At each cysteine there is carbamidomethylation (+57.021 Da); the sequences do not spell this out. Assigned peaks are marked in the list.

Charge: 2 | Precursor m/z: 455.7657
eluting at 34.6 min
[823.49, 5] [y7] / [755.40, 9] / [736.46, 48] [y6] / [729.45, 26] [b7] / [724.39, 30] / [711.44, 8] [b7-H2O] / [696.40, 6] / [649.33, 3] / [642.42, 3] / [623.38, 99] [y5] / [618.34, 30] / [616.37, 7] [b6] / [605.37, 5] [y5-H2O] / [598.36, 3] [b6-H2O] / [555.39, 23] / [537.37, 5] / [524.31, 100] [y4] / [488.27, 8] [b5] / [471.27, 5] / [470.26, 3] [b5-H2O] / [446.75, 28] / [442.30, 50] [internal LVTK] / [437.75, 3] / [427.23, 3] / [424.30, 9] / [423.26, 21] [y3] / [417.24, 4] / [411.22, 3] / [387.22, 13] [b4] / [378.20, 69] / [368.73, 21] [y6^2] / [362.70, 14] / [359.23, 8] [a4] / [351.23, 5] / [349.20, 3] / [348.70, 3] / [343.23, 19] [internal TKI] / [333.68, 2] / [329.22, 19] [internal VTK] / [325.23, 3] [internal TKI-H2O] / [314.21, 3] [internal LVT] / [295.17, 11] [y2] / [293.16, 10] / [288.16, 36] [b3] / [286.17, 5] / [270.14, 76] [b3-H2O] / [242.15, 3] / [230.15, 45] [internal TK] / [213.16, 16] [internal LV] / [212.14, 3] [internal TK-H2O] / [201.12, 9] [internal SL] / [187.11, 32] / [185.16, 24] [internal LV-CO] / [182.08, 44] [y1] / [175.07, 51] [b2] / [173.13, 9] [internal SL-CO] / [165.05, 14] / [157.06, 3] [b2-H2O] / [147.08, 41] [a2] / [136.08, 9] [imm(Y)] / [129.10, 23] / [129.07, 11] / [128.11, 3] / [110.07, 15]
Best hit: SSLVTKIY
Certainty: near certain, 99%
Could also be: -
Modifications: none | Matched intensity: 69% | Cleavages seen: 7 of 7 | Measured neutral mass: 909.517 Da | Residues whose order the peaks leave open: none

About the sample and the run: Recorded for this sample: run type: standard. The spectra were recorded with HCD fragmentation. Origin: chemical peptide synthesis.